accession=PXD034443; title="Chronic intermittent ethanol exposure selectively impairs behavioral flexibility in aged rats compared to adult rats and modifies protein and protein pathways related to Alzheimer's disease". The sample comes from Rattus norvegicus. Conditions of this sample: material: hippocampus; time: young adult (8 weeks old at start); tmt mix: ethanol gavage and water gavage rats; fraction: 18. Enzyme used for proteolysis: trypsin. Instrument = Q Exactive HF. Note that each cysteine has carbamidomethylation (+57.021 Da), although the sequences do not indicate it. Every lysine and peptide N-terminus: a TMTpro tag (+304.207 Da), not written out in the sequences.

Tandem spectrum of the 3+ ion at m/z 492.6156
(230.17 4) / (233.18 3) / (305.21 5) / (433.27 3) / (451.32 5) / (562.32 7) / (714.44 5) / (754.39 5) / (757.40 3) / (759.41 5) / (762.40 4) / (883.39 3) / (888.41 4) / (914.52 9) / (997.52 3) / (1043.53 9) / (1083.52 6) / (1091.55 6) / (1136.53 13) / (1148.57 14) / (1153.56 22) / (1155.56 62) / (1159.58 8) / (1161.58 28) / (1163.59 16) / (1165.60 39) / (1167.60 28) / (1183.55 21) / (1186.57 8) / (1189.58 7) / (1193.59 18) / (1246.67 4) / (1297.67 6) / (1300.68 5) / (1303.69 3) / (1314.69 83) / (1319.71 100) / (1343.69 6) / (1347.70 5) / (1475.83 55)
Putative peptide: no peptide assigned
Neutral mass: 1474.825 Da